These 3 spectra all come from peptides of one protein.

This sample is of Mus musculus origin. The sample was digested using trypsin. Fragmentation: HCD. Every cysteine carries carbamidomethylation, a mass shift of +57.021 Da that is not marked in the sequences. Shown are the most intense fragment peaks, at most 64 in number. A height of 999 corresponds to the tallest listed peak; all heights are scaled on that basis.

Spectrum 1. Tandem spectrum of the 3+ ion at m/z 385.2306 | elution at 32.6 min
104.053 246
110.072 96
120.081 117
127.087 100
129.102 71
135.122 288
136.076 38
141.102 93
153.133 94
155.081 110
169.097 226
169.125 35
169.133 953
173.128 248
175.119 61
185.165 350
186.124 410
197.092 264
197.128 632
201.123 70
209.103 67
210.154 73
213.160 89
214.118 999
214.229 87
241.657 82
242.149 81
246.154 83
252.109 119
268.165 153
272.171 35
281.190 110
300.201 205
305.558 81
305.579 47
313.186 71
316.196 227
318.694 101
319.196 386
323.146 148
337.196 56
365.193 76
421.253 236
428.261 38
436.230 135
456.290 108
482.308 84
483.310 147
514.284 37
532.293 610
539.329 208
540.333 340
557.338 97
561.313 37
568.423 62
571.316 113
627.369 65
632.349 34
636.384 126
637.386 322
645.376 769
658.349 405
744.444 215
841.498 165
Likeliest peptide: VNVPVIGGHAGK(+6.02) (prob. 0.99)
Labelled peaks: 214.118 b2, 645.376 y7, 532.293 y6, 186.124 a2, 135.122 y1-H2O, 197.092 b2-NH3, 421.253 y9^2+, 744.444 y8, 841.498 y9, 323.146 internal GGHA, 252.109 internal GGH, 281.190 y3, 110.072 immonium H, 153.133 y1, 365.193 internal IGGH, 210.154 y2, 313.186 b3, 561.313 internal PVIGGH

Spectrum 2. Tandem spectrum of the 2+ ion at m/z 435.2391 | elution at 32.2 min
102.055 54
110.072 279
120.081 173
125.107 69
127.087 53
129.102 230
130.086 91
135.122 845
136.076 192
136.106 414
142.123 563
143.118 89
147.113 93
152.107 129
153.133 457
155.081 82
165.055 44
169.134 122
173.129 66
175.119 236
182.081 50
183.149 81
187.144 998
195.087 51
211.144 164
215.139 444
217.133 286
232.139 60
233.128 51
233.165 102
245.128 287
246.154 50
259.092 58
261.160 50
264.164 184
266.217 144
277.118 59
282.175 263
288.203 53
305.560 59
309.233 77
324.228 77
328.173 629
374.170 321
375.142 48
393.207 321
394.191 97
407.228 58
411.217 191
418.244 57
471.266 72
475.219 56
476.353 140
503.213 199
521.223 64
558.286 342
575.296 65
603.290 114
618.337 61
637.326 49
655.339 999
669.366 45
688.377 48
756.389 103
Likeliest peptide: ITPFEEK(+6.02) (prob. 0.99)
Labelled peaks: 655.339 y5, 187.144 a2, 135.122 y1-H2O, 328.173 y5^2+, 153.133 y1, 215.139 b2, 136.106 y1-NH3, 558.286 y4, 393.207 y3-H2O, 374.170 internal PFE, 245.128 internal PF, 217.133 internal PF-CO, 282.175 y2, 503.213 internal PFEE, 411.217 y3, 264.164 y2-H2O, 120.081 immonium F, 756.389 y6, 394.191 y3-NH3, 277.118 internal FE, 259.092 internal EE, 475.219 internal TPFE, 102.055 immonium E, 637.326 y5-H2O

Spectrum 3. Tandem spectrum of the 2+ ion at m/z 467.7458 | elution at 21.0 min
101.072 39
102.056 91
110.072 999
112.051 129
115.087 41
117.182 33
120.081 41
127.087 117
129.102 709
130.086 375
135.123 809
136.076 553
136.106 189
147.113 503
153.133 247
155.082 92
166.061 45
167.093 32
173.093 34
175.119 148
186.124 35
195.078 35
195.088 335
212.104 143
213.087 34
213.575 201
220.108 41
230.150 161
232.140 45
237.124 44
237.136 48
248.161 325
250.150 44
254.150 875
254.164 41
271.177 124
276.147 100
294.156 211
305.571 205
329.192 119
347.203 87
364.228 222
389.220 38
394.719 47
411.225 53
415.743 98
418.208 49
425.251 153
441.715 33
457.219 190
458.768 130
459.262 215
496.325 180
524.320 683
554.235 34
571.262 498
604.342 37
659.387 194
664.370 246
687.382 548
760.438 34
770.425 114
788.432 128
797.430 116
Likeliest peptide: HGVYNPNK(+6.02) (prob. 0.99)
Labelled peaks: 110.072 immonium H, 135.123 y1-H2O, 136.076 immonium Y, 571.262 b5, 195.088 b2, 153.133 y1, 364.228 y3, 294.156 b3, 457.219 b4, 136.106 y1-NH3, 797.430 y7, 276.147 b3-H2O, 347.203 y3-NH3, 250.150 y2-NH3, 220.108 b4-H2O^2+, 554.235 b5-NH3, 167.093 a2

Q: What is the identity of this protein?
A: Malate dehydrogenase, mitochondrial (Mdh2, P08249).

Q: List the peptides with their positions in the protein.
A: HGVYNPNK (158-165), VNVPVIGGHAGK (192-203), ITPFEEK (308-314).

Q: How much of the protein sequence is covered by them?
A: 8% coverage, from 27 of 338 residues.